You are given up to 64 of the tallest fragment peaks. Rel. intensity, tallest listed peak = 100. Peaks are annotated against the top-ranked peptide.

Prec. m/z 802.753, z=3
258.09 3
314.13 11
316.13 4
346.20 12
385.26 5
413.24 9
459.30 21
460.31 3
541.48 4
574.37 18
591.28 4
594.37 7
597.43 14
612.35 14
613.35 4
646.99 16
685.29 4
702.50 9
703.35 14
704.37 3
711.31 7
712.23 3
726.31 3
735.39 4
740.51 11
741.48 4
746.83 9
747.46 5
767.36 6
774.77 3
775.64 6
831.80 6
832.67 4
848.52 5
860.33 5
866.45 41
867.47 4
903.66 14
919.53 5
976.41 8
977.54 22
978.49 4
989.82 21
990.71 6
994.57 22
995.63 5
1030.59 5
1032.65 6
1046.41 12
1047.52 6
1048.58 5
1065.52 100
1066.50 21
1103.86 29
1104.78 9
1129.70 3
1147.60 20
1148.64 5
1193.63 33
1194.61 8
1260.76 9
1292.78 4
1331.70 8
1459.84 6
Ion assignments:
y3: 346.20
y4: 459.30
y5: 574.37
y6: 703.35
y7: 866.45
y8: 994.57
y9: 1065.52
y10: 1193.63
y10++: 597.43
y11: 1292.78
y11++: 646.99
y12++: 711.31
y13++: 746.83
y16++: 903.66
y17++: 989.82
y18++: 1046.41
y19++: 1103.86
b3: 316.13
y2-NH3: 258.09
y6-H2O: 685.29
y7-H2O: 848.52
y8-H2O: 976.41
y8-NH3: 977.54
y12-H2O++: 702.50
y4 isotope: 460.31
y6 isotope: 704.37
y7 isotope: 867.47
y8-NH3 isotope: 978.49
y8 isotope: 995.63
y10 isotope: 1194.61
Proposed peptide: SLDLD[+57.0215]SIIAEVKAQYEDIAQK
Match probability: 65%
Could also be: SLDLDSIIAE[+57.0215]VKAQYEDIAQK 20%
Positional isomers that this scan does not fully resolve.
Precursor neutral mass: 2405.237 Da

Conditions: Species listed for the study: Mus musculus and Rattus norvegicus. Experimental condition: material: brain membrane fraction; treatment: affinity purification with anti-NRX1-3; method: Orbitrap Elite, CID top10. Digested with trypsin. Expect fragment mass errors of up to 0.5 m/z.